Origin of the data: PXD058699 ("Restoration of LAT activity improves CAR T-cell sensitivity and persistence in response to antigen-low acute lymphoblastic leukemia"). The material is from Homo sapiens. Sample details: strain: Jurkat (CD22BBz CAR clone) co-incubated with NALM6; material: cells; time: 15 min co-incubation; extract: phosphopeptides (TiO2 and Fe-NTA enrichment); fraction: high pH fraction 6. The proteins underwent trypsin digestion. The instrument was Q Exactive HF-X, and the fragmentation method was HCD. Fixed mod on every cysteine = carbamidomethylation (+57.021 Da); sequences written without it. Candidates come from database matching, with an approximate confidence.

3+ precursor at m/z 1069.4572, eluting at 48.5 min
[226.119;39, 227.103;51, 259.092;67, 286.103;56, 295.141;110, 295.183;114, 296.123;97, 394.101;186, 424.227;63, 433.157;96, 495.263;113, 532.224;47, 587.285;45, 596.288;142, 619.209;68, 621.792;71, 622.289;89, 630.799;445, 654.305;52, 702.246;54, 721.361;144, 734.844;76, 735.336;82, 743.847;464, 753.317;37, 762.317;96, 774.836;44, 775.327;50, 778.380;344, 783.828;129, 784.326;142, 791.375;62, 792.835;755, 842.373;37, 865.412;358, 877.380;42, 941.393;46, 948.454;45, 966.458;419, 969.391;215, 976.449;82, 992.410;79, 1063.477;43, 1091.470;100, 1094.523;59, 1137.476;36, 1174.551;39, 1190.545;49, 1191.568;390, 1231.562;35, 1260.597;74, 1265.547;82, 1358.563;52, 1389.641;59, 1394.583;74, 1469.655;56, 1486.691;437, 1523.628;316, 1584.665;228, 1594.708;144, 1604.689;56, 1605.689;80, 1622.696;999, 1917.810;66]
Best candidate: SSEEVDGQHPAQEEVPES[Phospho]PQTSGPEAENR[Label:13C(6)] - 99%
Modifications: phosphorylation on S18 and a heavy SILAC label on R29 | Molecular formula: C120[13C]6H195N38O58P | Monoisotopic mass: 3205.3416 Da | Precursor mass error: +2.5 ppm | Taxon: Homo sapiens | Measured neutral mass: 3205.350 Da | Order not fixed by the main ion series: S1-E4, D6-H9, P10-A11, P16-E17, P24-E25, N28-R29
Peak annotations:
[226.119;39 int. PQ, 227.103;51 int. PE, 259.092;67 int. EE, 286.103;56 b3-H2O, 295.141;110 ?, 295.183;114 y2, 296.123;97 ?, 394.101;186 int. PES[Phospho], 424.227;63 y3, 433.157;96 b4, 495.263;113 y4, 532.224;47 b5, 587.285;45 y11-H2O 2+, 596.288;142 y11 2+, 619.209;68 int. PES[Phospho]PQ, 621.792;71 ?, 622.289;89 ?, 630.799;445 y12-H3PO4 2+, 654.305;52 int. PAQEEV, 702.246;54 ?, 721.361;144 y6, 734.844;76 ?, 735.336;82 ?, 743.847;464 y14-H3PO4 2+, 753.317;37 b14-H2O 2+, 762.317;96 b14 2+, 774.836;44 ?, 775.327;50 ?, 778.380;344 y7, 783.828;129 y14-H2O 2+, 784.326;142 y14-NH3 2+, 791.375;62 ?, 792.835;755 y14 2+, 842.373;37 y15 2+, 865.412;358 y8, 877.380;42 ?, 941.393;46 a9, 948.454;45 y9-H2O, 966.458;419 y9, 969.391;215 b9, 976.449;82 ?, 992.410;79 ?, 1063.477;43 ?, 1091.470;100 ?, 1094.523;59 y10, 1137.476;36 b11, 1174.551;39 y11-NH3, 1190.545;49 ?, 1191.568;390 y11, 1231.562;35 y23-H3PO4 2+, 1260.597;74 y12-H3PO4, 1265.547;82 b12, 1358.563;52 y12, 1389.641;59 y13-H3PO4, 1394.583;74 b13, 1469.655;56 ?, 1486.691;437 y14-H3PO4, 1523.628;316 b14, 1584.665;228 y14, 1594.708;144 a15, 1604.689;56 b15-H2O, 1605.689;80 b15-NH3, 1622.696;999 b15, 1917.810;66 b18-H3PO4]